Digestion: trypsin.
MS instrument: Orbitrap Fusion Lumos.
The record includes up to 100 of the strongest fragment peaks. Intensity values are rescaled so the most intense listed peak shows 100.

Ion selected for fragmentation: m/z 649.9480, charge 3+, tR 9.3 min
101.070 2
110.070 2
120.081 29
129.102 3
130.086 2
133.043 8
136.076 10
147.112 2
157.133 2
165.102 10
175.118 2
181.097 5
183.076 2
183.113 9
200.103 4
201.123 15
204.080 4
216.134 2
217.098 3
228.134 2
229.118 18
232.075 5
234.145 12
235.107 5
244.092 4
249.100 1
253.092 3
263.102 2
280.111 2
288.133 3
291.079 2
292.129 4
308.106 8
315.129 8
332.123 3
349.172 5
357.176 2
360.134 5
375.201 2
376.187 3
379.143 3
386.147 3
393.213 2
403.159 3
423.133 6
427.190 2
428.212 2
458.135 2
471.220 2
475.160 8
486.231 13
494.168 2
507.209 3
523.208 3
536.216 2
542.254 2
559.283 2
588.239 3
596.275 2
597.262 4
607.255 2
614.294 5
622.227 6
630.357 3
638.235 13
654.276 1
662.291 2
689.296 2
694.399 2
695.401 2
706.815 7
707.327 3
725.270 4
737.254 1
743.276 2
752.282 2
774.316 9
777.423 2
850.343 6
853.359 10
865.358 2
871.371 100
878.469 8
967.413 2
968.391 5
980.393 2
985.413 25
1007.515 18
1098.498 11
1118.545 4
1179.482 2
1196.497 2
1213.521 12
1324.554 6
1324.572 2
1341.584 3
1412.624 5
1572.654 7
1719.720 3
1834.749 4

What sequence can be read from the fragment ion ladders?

Charge 3+ and m/z 649.9480 put the neutral mass of the precursor at 1946.822 Da.

In the y series, reading runs from the C-terminus and begins at water plus a proton (19.018):
y1 147.112: +128.094 = K
y2 234.145: +87.033 = S
y3 349.172: +115.027 = D
y4 486.231: +137.059 = H
y5 614.294: +128.063 = Q
y6 774.316: +160.022 = C(+57.02)
y7 871.371: +97.055 = P
y8 985.413: +114.042 = N
y9 1098.498: +113.085 = L/I
y10 1213.521: +115.023 = D
y11 1341.584: +128.063 = Q
y12 1412.624: +71.040 = A
y13 1572.654: +160.030 = C(+57.02)
y14 1719.720: +147.066 = F
y15 1834.749: +115.029 = D
Going from the last y ion to the whole peptide (MH+): 113.08 = L/I

Start at 1.007 (a proton) and follow the b series from the N-terminus:
b2 229.118: +228.111 = tentatively D + L/I, or E + V, or M + P, order unknown
b3 376.187: +147.069 = F
b4 536.216: +160.029 = C(+57.02)
b5 607.255: +71.039 = A
b7 850.343: +243.088 = tentatively D + Q, or E + N, or G + W, order unknown

Peptide: LDFC(+57.02)AQDLNPC(+57.02)QHDSK | calculated mass: 1946.825 Da. The steps do not tell L from I, so the letters chosen there are not shown by the ladders.

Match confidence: high, 99%
Peaks accounted for: 147.11: y1 | 234.15: y2 | 349.17: y3 | 486.23: y4 | 614.29: y5 | 774.32: y6 | 871.37: y7 | 985.41: y8 | 1098.50: y9 | 1213.52: y10 | 1341.58: y11 | 1412.62: y12 | 706.82: y12^2+ | 1572.65: y13 | 1719.72: y14 | 1834.75: y15 | 229.12: b2 | 376.19: b3 | 536.22: b4 | 607.26: b5 | 850.34: b7 | 129.10: y1-H2O | 130.09: y1-NH3 | 216.13: y2-H2O | 235.11: y4-NH3^2+ | 596.28: y5-H2O | 597.26: y5-NH3 | 853.36: y7-H2O | 967.41: y8-H2O | 968.39: y8-NH3 | 1196.50: y10-NH3 | 1324.55: y11-NH3 | 662.29: y11-H2O^2+ | 201.12: a2 | 200.10: AQ internal | 204.08: C(+57.02)A-CO internal | 228.13: LN internal | 232.08: C(+57.02)A internal | 244.09: QD internal | 253.09: HD internal | 263.10: DF internal | 280.11: FC(+57.02)-CO internal | 308.11: FC(+57.02) internal | 315.13: AQD internal | 357.18: QDL internal | 360.13: C(+57.02)AQ internal | 379.14: FC(+57.02)A internal | 386.15: PC(+57.02)Q internal | 423.13: DFC(+57.02) internal | 428.21: AQDL internal | 471.22: QDLN internal | 475.16: C(+57.02)AQD internal | 494.17: DFC(+57.02)A internal | 523.21: PC(+57.02)QH internal | 638.24: PC(+57.02)QHD internal | 725.27: PC(+57.02)QHDS internal | 101.07: Imm-Q | 110.07: Imm-H | 120.08: Imm-F | 133.04: Imm-C(cam)